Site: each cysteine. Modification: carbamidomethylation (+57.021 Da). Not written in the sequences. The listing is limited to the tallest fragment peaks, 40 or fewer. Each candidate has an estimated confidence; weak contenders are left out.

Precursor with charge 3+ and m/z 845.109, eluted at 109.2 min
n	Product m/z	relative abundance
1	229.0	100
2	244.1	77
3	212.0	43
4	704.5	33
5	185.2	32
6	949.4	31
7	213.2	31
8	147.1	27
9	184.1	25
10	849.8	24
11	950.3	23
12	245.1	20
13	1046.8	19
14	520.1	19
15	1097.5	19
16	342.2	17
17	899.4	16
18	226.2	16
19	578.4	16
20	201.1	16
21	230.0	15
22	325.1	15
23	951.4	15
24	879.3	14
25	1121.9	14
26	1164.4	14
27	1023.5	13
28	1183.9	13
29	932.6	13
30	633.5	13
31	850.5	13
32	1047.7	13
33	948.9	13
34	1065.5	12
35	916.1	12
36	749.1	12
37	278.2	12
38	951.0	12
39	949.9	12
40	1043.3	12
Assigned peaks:
| m/z | ion |
|---|---|
| 147.1 | y1 +K |
| 278.2 | y2 +M |
| 633.5 | y5 +LIE |
| 704.5 | y6 +A |
| 932.6 | y8 +DI |
| 1043.3 | y18^2+ |
| 578.4 | b5 |
| 951.0 | b17^2+ |
| 1023.5 | b9-NH3 |
| 185.2 | a2 |
Sequence: VIVHEKYNGATFQNDIALIEMK
Match confidence: fairly confident, 90%
Elemental formula: C114H181N29O34S | Calculated monoisotopic mass: 2532.3046 Da | Intensity explained: 21% | Bonds covered: 7 of 21 | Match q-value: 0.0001 | Protein: Complement factor I (Cfi, Q61129) | Position in protein: 435-456 | Precursor neutral mass: 2532.305 Da

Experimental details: Organism(s): Mus musculus. The peptides result from digestion with trypsin. Low-resolution MS/MS; allow 0.5 m/z on fragment masses.